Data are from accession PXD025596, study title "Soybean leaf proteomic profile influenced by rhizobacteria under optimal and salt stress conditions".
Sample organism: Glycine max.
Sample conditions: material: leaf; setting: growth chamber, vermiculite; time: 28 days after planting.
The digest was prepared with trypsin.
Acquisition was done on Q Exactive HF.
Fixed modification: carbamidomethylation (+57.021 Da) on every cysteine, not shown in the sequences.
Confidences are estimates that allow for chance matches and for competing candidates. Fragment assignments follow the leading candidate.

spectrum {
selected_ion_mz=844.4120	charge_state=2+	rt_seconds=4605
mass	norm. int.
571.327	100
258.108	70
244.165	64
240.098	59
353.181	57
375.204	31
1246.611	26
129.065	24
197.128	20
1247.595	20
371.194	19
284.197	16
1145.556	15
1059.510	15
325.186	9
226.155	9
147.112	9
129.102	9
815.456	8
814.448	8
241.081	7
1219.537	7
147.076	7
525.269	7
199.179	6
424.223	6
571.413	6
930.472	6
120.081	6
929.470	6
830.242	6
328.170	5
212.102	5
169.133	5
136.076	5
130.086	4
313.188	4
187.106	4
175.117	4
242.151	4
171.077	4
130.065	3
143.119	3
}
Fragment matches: 129.10: y1-18; 130.09: y1-17; 147.11: y1; 169.13: VP-28 internal; 187.11: SV internal; 197.13: VP internal; 226.16: y2-18; 240.10: b2-18; 241.08: b2-17; 242.15: QL internal; 244.17: y2; 258.11: b2; 313.19: QLA internal; 328.17: PVM internal; 353.18: b3-18; 371.19: b3; 375.20: y3; 424.22: b4-18; 525.27: b5-18; 571.33: y5; 814.45: y8; 815.46: y8 isotope; 929.47: y9; 930.47: y9 isotope; 1145.56: y11; 1246.61: y12
Peptide matches:
1. EQLATSEDGSVPVMPK, 99%
Elemental formula: C71H118N18O27S | Error: -2.4 ppm | Explained intensity: 80% | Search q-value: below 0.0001 | Protein match: Magnesium-protoporphyrin IX methyltransferase C-terminal domain-containing protein (LOC100817017, I1K6T6) | Measured neutral mass: 1686.809 Da | Order not fixed by the main ion series: E1-Q2, S6-E7, G9-V11, P12-V13